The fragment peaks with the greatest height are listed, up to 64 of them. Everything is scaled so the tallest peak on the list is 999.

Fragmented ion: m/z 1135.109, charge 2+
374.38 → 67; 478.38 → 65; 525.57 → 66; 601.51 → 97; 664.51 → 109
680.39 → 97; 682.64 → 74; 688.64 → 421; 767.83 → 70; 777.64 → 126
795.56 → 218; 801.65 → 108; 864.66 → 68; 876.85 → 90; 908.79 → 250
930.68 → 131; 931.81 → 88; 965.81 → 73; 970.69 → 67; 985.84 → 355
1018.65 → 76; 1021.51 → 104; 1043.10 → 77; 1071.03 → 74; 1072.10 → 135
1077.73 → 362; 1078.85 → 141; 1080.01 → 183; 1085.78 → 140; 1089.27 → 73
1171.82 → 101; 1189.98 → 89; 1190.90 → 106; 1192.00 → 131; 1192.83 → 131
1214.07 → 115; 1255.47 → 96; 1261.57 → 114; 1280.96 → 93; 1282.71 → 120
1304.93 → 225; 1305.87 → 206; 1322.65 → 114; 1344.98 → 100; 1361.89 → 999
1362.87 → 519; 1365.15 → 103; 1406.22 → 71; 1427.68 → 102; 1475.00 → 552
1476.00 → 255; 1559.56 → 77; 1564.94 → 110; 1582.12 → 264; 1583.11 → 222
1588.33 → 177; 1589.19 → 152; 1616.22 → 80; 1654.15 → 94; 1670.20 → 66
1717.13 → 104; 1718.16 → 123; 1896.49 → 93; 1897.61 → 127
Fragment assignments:
1361.89,y12
1475.00,y13
1362.87,y12 13C
688.64,y6
1077.73,y9
985.84,y18++
1582.12,b15
1476.00,y13 13C
908.79,b9
1304.93,y11
1583.11,b15 13C
795.56,b8
1305.87,y11 13C
1078.85,y9 13C
1192.83,b12
930.68,y8
777.64,b8-H2O
1718.16,y15 13C
1564.94,b15-NH3
664.51,b7-H2O
801.65,y7
1190.90,y10
1717.13,y15
1021.51,y19++
1344.98,y12-NH3
601.51,y5
931.81,y8 13C
682.64,b7
965.81,b10
767.83,a8
374.38,y3
525.57,a6
Rank 1: N[Deamidated]LAGPVEIIGNIM[Oxidation]EISNLLNK [65%]
Neutral mass: 2268.203 Da

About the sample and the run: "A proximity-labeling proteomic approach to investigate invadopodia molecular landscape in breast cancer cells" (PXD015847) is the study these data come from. Sample origin: Homo sapiens. Recorded for this sample: strain: MDA-MB-231; material: cells; extract: avidin pulldown of biotinylated proteins. For digestion, trypsin was used. Measurements were performed with LTQ Orbitrap Velos as the instrument. Expect fragment mass errors of up to 0.5 m/z.